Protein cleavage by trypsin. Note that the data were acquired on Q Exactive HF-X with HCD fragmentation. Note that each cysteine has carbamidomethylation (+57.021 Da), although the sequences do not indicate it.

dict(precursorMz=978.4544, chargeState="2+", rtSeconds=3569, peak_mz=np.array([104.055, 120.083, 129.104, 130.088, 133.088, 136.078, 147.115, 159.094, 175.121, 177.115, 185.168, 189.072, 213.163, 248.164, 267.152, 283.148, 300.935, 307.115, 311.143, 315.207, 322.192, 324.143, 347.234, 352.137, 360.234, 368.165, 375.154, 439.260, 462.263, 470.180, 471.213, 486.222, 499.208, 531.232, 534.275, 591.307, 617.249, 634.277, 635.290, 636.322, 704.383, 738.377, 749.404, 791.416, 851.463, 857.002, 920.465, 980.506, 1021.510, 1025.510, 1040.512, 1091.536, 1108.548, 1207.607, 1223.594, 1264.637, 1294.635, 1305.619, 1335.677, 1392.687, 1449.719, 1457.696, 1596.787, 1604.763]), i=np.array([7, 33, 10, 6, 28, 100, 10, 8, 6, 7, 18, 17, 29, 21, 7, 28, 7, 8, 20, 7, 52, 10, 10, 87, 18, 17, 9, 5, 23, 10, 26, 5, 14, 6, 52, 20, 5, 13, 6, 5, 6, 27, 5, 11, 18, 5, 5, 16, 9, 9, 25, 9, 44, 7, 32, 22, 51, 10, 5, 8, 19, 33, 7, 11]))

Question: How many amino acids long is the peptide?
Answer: The peptide has 16 residues.

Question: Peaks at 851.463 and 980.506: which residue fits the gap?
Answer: The observed gap, 129.043, agrees with the residue mass of glutamate (E), 129.043.

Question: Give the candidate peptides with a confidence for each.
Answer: MGYFYADQELFEDVTK
Assignment confidence: 0.99

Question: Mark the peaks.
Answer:
| m/z | ion |
|---|---|
| 104.055 | imm M |
| 120.083 | imm F |
| 129.104 | y1-H2O |
| 130.088 | y1-NH3 |
| 136.078 | imm Y |
| 147.115 | y1 |
| 189.072 | b2 |
| 248.164 | y2 |
| 283.148 | int(YF-CO) |
| 311.143 | int(YF) |
| 324.143 | a3 |
| 347.234 | y3 |
| 352.137 | b3 |
| 368.165 | int(GYF) |
| 462.263 | y4 |
| 471.213 | a4 |
| 486.222 | int(DQEL) |
| 499.208 | b4 |
| 531.232 | int(GYFY) |
| 591.307 | y5 |
| 738.377 | y6 |
| 851.463 | y7 |
| 980.506 | y8 |
| 1091.536 | y9-NH3 |
| 1223.594 | y10 |
| 1294.635 | y11 |
| 1457.696 | y12 |
| 1604.763 | y13 |
Likely co-fragmented peptide: IVFFGGAGVSTESGIPDFR/2 at m/z 978.52, with y1 175.121, b2 213.163, y2 322.192, b3 360.234, y4 534.275, y6 704.383, b8 749.404, y7 791.416, y8 920.465, y9 1021.510, y10 1108.548, y11 1207.607, y12 1264.637, y13 1335.677, y14 1392.687, y15 1449.719, y16 1596.787